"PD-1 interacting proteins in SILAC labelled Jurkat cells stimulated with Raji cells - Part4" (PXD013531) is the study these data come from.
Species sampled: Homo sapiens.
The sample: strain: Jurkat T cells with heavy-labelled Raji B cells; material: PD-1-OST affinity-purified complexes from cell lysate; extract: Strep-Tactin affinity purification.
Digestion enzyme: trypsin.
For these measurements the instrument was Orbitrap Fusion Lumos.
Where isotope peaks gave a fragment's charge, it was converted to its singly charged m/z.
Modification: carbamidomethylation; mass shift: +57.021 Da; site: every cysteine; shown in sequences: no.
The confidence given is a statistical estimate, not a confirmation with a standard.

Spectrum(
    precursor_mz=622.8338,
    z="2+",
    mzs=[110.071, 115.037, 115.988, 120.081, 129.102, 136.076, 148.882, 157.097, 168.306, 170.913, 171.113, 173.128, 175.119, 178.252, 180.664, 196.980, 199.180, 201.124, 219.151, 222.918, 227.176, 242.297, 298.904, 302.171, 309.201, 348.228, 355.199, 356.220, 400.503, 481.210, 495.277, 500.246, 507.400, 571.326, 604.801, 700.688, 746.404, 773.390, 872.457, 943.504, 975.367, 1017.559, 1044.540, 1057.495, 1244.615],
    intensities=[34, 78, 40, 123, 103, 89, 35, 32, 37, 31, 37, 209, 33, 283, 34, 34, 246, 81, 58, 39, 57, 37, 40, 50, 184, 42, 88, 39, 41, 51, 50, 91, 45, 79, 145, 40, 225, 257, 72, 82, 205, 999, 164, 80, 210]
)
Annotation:
309.201 → y3 +PGK(+8)
495.277 → y4 +W
773.390 → y6 +FM
872.457 → y7 +V
943.504 → y8 +A
1044.540 → y9 +T
201.124 → b2 +SL
302.171 → b3 +T
355.199 → b4-H2O
173.128 → a2
120.081 → immonium F
Best candidate: SLTAVFMWPGK(+8)
Conf.: 0.99
Not ruled out: nothing close
Mods: a heavy SILAC label on K11 | Chemical formula: C53[13C]6H89N11[15N]2O14S | Theoretical neutral mass: 1243.6515 Da | Precursor error: +1.3 ppm | Matched intensity: 27% | Bond coverage: 6 of 10 | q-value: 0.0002 | Source protein: Equilibrative nucleoside transporter 1 (SLC29A1, Q99808) | Location: 346-356 | Species: Homo sapiens | Order taken from the database: S1-L2, F6-M7, P9-K11